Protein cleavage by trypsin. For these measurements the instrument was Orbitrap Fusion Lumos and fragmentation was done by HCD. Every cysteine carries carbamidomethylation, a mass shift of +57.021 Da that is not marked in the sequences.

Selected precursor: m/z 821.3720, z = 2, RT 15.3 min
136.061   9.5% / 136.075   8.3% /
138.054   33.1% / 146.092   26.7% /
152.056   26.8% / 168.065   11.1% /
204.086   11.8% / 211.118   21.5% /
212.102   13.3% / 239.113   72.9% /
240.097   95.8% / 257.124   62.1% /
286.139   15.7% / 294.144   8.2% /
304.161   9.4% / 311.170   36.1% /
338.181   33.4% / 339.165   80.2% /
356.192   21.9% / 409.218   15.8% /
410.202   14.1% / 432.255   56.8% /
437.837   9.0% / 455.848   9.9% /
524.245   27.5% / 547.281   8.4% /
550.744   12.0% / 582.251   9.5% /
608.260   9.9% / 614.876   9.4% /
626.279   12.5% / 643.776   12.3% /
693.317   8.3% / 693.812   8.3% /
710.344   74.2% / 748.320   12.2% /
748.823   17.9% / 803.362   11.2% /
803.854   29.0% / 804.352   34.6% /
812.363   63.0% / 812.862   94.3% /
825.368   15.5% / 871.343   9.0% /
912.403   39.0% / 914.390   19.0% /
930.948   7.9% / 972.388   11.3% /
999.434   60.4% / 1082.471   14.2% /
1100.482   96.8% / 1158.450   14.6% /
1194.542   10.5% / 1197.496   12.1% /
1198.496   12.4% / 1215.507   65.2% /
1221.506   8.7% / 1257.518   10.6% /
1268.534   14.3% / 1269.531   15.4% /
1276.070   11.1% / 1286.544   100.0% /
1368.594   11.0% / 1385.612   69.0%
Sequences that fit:
1. QQVADTSSDYDREK [99%]
Mods: none
Molecular formula: C66H104N20O29
Monoisotopic mass: 1640.7278 Da
Precursor neutral mass: 1640.729 Da
Stretches of unproven order: R12-E13
Explained peaks: 1286.544 y_11+, 1100.482 y_9+, 240.097 b_2-NH3+, 812.862 precursor-NH3++, 339.165 b_3-NH3+, 710.344 y_5+, 239.113 b_2-H2O+, 1385.612 y_12+, 1215.507 y_10+, 812.363 precursor-H2O++, 257.124 b_2+, 999.434 y_8+, 432.255 y_3+, 912.403 y_7+, 338.181 b_3-H2O+, 524.245 b_5-H2O+, 356.192 b_3+, 914.390 b_9-H2O+, 748.823 y_13-NH3++, 409.218 b_4-H2O+, 286.139 internal VAD, 825.368 y_6+, 1269.531 y_11-H2O+ M+1, 1268.534 y_11-H2O+, 1082.471 y_9-H2O+, 410.202 b_4-NH3+, 626.279 b_6-NH3+, 1198.496 y_10-H2O+ M+1, 643.776 y_11++, 748.320 b_13++, 1197.496 y_10-H2O+, 550.744 y_9++, 1368.594 y_12-NH3+, 608.260 y_10++, 547.281 y_4+, 136.075 imm. Y, 693.317 y_12++